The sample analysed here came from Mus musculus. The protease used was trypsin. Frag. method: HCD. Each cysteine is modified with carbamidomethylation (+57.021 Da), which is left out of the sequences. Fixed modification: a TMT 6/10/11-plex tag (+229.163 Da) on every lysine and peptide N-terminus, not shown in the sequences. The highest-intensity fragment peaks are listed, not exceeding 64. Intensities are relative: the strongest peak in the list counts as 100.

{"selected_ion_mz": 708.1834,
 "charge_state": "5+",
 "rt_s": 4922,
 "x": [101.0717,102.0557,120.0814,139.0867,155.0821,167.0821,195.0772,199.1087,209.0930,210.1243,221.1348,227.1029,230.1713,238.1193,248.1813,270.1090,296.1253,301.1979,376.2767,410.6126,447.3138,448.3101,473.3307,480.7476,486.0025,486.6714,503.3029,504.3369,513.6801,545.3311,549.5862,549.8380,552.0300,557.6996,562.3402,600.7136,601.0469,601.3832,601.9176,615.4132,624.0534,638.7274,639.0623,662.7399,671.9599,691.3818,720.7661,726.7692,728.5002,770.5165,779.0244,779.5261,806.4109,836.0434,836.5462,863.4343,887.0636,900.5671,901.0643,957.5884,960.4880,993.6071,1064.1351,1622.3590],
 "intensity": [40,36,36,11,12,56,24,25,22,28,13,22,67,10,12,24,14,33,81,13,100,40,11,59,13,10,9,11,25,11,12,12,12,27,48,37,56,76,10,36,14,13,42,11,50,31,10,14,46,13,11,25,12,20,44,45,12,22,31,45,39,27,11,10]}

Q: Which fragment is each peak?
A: 376.28 is y1; 447.31 is y2; 562.34 is y3; 691.38 is y4; 806.41 is y5; 863.43 is y6; 960.49 is y7; 480.75 is y7^2; 615.41 is b5^2; 410.61 is b5^3; 671.96 is b6^2; 448.31 is b6^3; 728.50 is b7^2; 486.00 is b7^3; 779.02 is b8^2; 836.04 is b9^2; 557.70 is b9^3; 900.57 is b10^2; 600.71 is b10^3; 957.59 is b11^2; 638.73 is b11^3; 770.52 is b8-NH3^2; 155.08 is PG internal; 199.11 is PE-CO internal; 209.09 is PE-H2O internal; 227.10 is PE internal; 270.11 is PGD internal; 101.07 is imm Q; 102.06 is imm E; 230.17 is intact tag; 601.05 is b10^3 isotope; 601.38 is b10^3 2nd isotope; 901.06 is b10^2 isotope

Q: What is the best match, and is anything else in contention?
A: KKEGVILTNENAAS(ph)PEQPGDEDAK (prob. 0.99)

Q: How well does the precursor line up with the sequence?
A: A theoretical m/z of 708.1789 puts the error at +6.3 ppm.

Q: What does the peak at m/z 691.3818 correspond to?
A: That's y4 at m/z 691.3818, in other words the last 4 residues (EDAK), charge 1+.